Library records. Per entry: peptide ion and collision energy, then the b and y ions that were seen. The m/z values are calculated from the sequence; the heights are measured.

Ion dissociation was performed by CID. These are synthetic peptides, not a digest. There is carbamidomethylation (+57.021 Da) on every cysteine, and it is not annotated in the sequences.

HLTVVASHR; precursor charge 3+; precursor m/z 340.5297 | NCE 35
156.593	9 [y2²⁺],
175.119	8 [y1],
176.603	3 [b3²⁺],
200.109	16 [y3²⁺],
226.137	1 [b4²⁺],
235.627	36 [y4²⁺],
251.150	18 [b2],
275.671	13 [b5²⁺],
285.161	26 [y5²⁺],
311.190	6 [b6²⁺],
312.178	21 [y2],
334.696	83 [y6²⁺],
352.198	4 [b3],
354.706	5 [b7²⁺],
385.219	13 [y7²⁺],
399.210	65 [y3],
423.235	5 [b8²⁺],
441.761	13 [y8²⁺],
451.266	87 [b4],
470.247	100 [y4],
550.335	43 [b5],
569.315	9 [y5],
621.372	7 [b6],
668.384	1 [y6],
708.404	1 [b7]

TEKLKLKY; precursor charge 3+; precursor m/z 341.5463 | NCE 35
182.081	16 [y1],
212.134	5 [y3²⁺],
231.098	13 [b2],
276.181	4 [y4²⁺],
300.689	8 [b5²⁺],
310.176	6 [y2],
332.723	15 [y5²⁺],
359.193	1 [b3],
396.771	100 [y6²⁺],
421.279	57 [b7²⁺],
423.260	19 [y3],
461.292	73 [y7²⁺],
472.277	8 [b4],
551.355	3 [y4],
600.372	1 [b5],
664.439	4 [y5],
713.456	1 [b6]

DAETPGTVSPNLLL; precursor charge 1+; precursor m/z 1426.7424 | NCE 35
569.366	11 [y5],
656.398	26 [y6],
755.466	3 [y7],
771.352	8 [b8],
856.514	2 [y8],
858.384	13 [b9],
913.535	1 [y9],
1010.588	100 [y10],
1069.480	3 [b11],
1111.636	23 [y11],
1182.564	22 [b12],
1240.678	5 [y12],
1295.648	53 [b13],
1311.715	1 [y13]

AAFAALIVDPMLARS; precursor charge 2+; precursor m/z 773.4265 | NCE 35
262.151	4 [y2],
290.150	2 [b3],
333.188	6 [y3],
361.187	3 [b4],
432.224	10 [b5],
446.272	6 [y4],
545.308	42 [b6],
577.313	1 [y5],
658.392	66 [b7],
674.365	60 [y6],
702.389	2 [y13²⁺],
720.905	31 [b14²⁺],
757.461	44 [b8],
789.392	80 [y7],
872.488	24 [b9],
888.461	100 [y8],
1001.545	49 [y9],
1100.581	5 [b11],
1114.629	16 [y10],
1185.666	5 [y11],
1213.665	7 [b12],
1256.703	1 [y12],
1284.702	10 [b13]

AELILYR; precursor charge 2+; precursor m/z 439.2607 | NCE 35
175.119	3 [y1],
201.087	45 [b2],
314.171	32 [b3],
338.182	23 [y2],
339.221	13 [y5²⁺],
403.742	2 [y6²⁺],
427.255	33 [b4],
451.266	57 [y3],
540.339	17 [b5],
564.350	57 [y4],
677.434	100 [y5],
703.403	3 [b6]

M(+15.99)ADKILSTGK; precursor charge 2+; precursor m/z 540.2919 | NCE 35
204.134	23 [y2],
219.080	25 [b2],
253.153	1 [y5²⁺],
305.182	30 [y3],
334.107	26 [b3],
344.689	1 [b6²⁺],
373.742	26 [y7²⁺],
392.214	82 [y4],
431.256	17 [y8²⁺],
462.202	13 [b4],
467.239	22 [b9²⁺],
505.298	100 [y5],
575.286	22 [b5],
618.382	91 [y6],
688.370	41 [b6],
746.477	61 [y7],
775.402	13 [b7],
861.504	49 [y8],
876.450	14 [b8],
932.541	17 [y9],
933.471	18 [b9]

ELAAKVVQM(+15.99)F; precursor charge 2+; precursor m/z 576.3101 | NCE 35
166.086	4 [y1],
243.134	9 [b2],
257.155	1 [b5²⁺],
313.122	56 [y2],
314.171	13 [b3],
356.224	2 [b7²⁺],
385.208	6 [b4],
420.253	4 [b8²⁺],
441.180	72 [y3],
455.247	11 [y8²⁺],
493.771	100 [b9²⁺],
511.789	5 [y9²⁺],
513.303	10 [b5],
540.249	21 [y4],
612.372	7 [b6],
639.317	18 [y5],
711.440	40 [b7],
767.412	27 [y6],
838.449	16 [y7],
839.499	40 [b8],
909.486	29 [y8],
986.534	14 [b9],
1022.570	1 [y9]

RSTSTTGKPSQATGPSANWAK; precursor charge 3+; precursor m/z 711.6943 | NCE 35
218.150	2 [y2],
244.140	1 [b2],
295.158	3 [y5²⁺],
345.188	4 [b3],
387.201	4 [y7²⁺],
404.229	5 [y3],
410.220	3 [b8²⁺],
415.711	1 [y8²⁺],
432.220	5 [b4],
458.746	10 [b9²⁺],
466.235	1 [y9²⁺],
501.754	4 [y10²⁺],
502.262	7 [b10²⁺],
518.272	7 [y4],
533.268	12 [b5],
565.783	1 [y11²⁺],
566.291	9 [b11²⁺],
589.309	4 [y5],
601.810	14 [b12²⁺],
609.299	2 [y12²⁺],
634.315	32 [b6],
652.334	17 [b13²⁺],
657.826	40 [y13²⁺],
676.341	6 [y6],
680.844	13 [b14²⁺],
691.337	53 [b7],
721.873	3 [y14²⁺],
729.371	1 [b15²⁺],
750.384	2 [y15²⁺],
772.887	6 [b16²⁺],
773.394	46 [y7],
800.908	2 [y16²⁺],
808.405	11 [b17²⁺],
819.432	100 [b8],
830.416	61 [y8],
851.431	2 [y17²⁺],
865.427	63 [b18²⁺],
894.947	3 [y18²⁺],
931.463	66 [y9],
945.471	4 [y19²⁺],
958.466	18 [b19²⁺],
988.987	10 [y20²⁺],
993.985	29 [b20²⁺],
1002.500	45 [y10],
1003.517	30 [b10],
1130.559	6 [y11],
1131.575	7 [b11],
1202.612	2 [b12],
1217.591	8 [y12],
1314.644	22 [y13]

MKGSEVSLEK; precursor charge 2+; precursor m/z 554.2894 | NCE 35
260.143	10 [b2],
276.155	1 [y2],
476.271	6 [y4],
488.769	16 [y9²⁺],
533.239	2 [b5],
575.340	5 [y5],
632.307	4 [b6],
704.383	4 [y6],
791.415	5 [y7],
832.423	3 [b8],
848.436	100 [y8],
961.466	6 [b9],
976.531	6 [y9]

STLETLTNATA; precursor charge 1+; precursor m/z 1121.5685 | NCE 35
477.230	2 [y5],
532.261	1 [b5],
590.314	3 [y6],
645.345	11 [b6],
691.362	5 [y7],
746.393	8 [b7],
820.405	3 [y8],
860.436	13 [b8],
931.473	100 [b9],
933.489	5 [y9],
1032.521	61 [b10],
1034.536	1 [y10]

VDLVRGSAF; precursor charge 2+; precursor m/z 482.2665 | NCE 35
166.086	58 [y1],
215.103	4 [b2],
237.123	4 [y2],
292.182	4 [b5²⁺],
328.187	6 [b3],
364.208	13 [b7²⁺],
375.219	8 [y7²⁺],
381.177	56 [y4],
399.727	67 [b8²⁺],
427.255	4 [b4],
537.278	8 [y5],
583.356	100 [b5],
636.346	12 [y6],
727.410	6 [b7],
749.430	12 [y7],
798.447	92 [b8]

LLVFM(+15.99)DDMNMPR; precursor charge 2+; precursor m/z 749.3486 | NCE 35
227.175	16 [b2],
272.172	67 [y2],
326.244	15 [b3],
403.212	28 [y3],
439.678	1 [y7²⁺],
473.312	8 [b4],
513.196	6 [y8²⁺],
517.255	19 [y4],
586.730	53 [y9²⁺],
620.348	15 [b5],
636.265	100 [y10²⁺],
648.296	17 [y5],
692.807	9 [y11²⁺],
735.375	11 [b6],
763.323	14 [y6],
850.401	7 [b7],
878.349	40 [y7],
981.442	7 [b8],
1025.385	58 [y8],
1095.485	13 [b9],
1172.453	83 [y9],
1226.525	57 [b10],
1271.522	26 [y10],
1323.578	3 [b11]